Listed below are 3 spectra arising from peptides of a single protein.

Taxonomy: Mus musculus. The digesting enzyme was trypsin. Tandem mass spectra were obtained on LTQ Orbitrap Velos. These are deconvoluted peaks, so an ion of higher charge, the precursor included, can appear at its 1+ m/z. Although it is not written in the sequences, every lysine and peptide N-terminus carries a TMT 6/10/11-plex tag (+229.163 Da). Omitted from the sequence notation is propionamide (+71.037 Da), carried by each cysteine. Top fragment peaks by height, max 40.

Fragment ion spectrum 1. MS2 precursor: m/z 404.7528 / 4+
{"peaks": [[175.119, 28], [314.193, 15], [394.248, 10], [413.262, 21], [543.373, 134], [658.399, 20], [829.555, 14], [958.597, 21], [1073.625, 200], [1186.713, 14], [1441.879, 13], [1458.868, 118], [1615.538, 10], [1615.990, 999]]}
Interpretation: KELEDLVRR (99%)
Annotated peaks: 1615.990 precursor | 1073.625 b5 | 543.373 y4 | 175.119 y1 | 413.262 y3-17 | 958.597 b4 | 658.399 y5 | 314.193 y2-17 | 829.555 b3 | 1186.713 b6 | 1441.879 b8

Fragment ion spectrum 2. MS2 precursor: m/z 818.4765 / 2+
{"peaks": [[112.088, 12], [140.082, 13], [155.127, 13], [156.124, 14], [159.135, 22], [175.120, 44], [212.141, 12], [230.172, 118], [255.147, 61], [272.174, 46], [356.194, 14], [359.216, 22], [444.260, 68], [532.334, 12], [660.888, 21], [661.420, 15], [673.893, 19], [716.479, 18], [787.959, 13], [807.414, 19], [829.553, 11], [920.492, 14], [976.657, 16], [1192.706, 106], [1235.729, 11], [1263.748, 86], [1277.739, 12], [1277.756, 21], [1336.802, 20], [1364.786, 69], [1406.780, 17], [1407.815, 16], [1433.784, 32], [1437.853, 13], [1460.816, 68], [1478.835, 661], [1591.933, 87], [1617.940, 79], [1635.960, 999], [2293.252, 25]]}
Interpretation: EKIFSEATPR (99%)
Annotated peaks: 1635.960 precursor | 230.172 tag ion | 1192.706 b6 | 1263.748 b7 | 1364.786 b8 | 444.260 y4 | 255.147 y2-17 | 272.174 y2 | 175.120 y1 | 359.216 b1 | 1336.802 a8 | 673.893 b8-18^2 | 807.414 y7 | 716.479 b2 | 920.492 y8 | 356.194 y3-17 | 1277.739 y9 | 112.088 imm. R-17 | 532.334 b5^2 | 829.553 b3

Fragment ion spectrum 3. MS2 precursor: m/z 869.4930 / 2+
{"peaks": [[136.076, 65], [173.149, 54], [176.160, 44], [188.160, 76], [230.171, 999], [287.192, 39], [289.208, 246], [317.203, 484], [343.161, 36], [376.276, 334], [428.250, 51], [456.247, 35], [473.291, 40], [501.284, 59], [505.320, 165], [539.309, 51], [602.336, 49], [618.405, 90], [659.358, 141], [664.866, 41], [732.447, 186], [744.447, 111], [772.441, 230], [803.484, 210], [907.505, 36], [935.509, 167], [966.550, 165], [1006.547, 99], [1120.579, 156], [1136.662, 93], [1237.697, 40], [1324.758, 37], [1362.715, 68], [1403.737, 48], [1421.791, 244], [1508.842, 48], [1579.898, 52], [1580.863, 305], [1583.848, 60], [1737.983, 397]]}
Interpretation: SPSTGLYANLEK (99%)
Annotated peaks: 230.171 tag ion | 317.203 b1 | 1737.983 precursor | 376.276 y1 | 289.208 a1 | 1421.791 y11 | 772.441 b6 | 803.484 y5 | 732.447 y4 | 935.509 b7 | 966.550 y6 | 505.320 y2 | 1120.579 b9 | 659.358 b5 | 744.447 a6 | 1006.547 b8 | 1136.662 y8 | 618.405 y3 | 1362.715 b11 | 136.076 imm. Y | 501.284 b3 | 602.336 b4 | 1237.697 y9 | 473.291 a3 | 343.161 internal PSTG | 456.247 internal PSTGL

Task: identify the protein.
NAD-dependent protein deacetylase sirtuin-2 (Sirt2, Q8VDQ8).

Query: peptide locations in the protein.
SPSTGLYANLEK (98-109), EKIFSEATPR (211-220), KELEDLVRR (339-347).

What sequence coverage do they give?
8% coverage, from 31 of 389 residues.